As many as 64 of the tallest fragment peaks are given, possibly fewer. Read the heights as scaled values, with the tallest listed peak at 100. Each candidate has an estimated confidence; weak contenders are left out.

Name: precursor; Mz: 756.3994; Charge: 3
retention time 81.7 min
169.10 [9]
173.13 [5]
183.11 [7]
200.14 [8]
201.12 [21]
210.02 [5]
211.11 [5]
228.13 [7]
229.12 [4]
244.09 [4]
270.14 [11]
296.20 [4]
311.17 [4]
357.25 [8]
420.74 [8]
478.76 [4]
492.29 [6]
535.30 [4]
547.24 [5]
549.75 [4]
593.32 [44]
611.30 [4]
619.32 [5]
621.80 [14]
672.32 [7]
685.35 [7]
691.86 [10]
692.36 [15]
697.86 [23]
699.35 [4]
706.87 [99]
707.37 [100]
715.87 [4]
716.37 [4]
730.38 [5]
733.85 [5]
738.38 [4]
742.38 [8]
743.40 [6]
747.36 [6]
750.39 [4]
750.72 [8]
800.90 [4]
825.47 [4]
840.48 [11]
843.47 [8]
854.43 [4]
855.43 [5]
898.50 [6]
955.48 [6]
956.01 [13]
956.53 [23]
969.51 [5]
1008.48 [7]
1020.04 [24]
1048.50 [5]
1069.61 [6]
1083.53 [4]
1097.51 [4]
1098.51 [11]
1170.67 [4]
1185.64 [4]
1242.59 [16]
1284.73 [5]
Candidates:
1. EVGADFTLHISKEPPLEVASK (good)
Modifications: none; Precursor mass error: -3.6 ppm; Explained intensity: 16%; Cleavages seen: 6 of 20; Species: Cricetulus griseus
Fragment ions: 201.12 -> a2+, 211.11 -> b2-H2O+, 229.12 -> b2+, 420.74 -> y8++, 750.39 -> precursor-H2O+++, 750.72 -> precursor-NH3+++, 840.48 -> y8+, 898.50 -> y16++, 956.01 -> y17++, 969.51 -> y9+, 1020.04 -> y19++, 1083.53 -> b10+

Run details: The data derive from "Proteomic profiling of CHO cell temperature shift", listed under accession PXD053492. Species of origin: Cricetulus griseus. Recorded for this sample: strain: CHO-K1 (monoclonal antibody producing); material: cells; medium: SFM-II; treatment: 37 °C (no shift). Digestion: trypsin. The mass spectrometer used was Orbitrap Eclipse, with HCD as the fragmentation method.